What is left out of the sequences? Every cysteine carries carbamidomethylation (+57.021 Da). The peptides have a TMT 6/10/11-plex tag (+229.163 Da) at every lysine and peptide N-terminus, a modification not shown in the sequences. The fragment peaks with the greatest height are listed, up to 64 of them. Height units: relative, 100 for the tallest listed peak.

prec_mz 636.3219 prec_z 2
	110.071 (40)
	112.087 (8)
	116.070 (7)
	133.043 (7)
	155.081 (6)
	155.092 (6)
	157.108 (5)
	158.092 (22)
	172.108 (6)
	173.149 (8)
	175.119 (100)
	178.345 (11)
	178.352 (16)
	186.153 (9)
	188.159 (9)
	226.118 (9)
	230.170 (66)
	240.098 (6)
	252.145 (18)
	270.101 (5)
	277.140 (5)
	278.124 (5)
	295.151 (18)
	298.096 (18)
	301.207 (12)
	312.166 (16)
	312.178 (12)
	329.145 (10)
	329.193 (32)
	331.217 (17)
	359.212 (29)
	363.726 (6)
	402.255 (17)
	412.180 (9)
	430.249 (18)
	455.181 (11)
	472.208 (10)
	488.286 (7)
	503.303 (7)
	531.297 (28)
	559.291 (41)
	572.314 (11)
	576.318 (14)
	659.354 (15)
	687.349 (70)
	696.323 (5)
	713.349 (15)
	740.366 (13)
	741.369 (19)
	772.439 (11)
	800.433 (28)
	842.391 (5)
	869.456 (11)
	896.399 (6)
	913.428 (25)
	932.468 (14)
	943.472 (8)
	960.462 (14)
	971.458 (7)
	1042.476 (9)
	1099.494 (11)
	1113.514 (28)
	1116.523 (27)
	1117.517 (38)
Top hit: EAEQLCHR
Conf.: high
Modified residues: only the fixed ones; Chemical formula: C49[13C]4H87N16[15N]O17S; Backbone bonds with an ion: 7 of 7; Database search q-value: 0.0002; Residues the ladder does not order: none
Annotation: immonium H (110.07) | immonium R-17 (112.09) | immonium C(cam) (133.04) | y1-18 (157.11) | y1-17 (158.09) | y1 (175.12) | cleaved tag (230.17) | int. CH-28 (270.10) | y2-17 (295.15) | int. CH (298.10) | y2 (312.18) | int. AEQ (329.15) | a1 (331.22) | b1 (359.21) | a2 (402.26) | b2 (430.25) | y3-17 (455.18) | y3 (472.21) | a3 (531.30) | b3 (559.29) | a4 (659.35) | b4 (687.35) | y5-17 (696.32) | y5 (713.35) | a5 (772.44) | b5 (800.43) | y6 (842.39) | y7-17 (896.40) | y7 (913.43) | a6 (932.47) | b6 (960.46)

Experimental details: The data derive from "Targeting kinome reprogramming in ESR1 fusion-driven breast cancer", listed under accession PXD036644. Species listed for the study: Homo sapiens and Mus musculus. Conditions of this sample: material: patient-derived xenograft tumor; clinical group: ER-positive breast cancer; fraction: 05. The sample was digested using trypsin. The peptide ions were fragmented by HCD; the mass spectrometer was LTQ Orbitrap.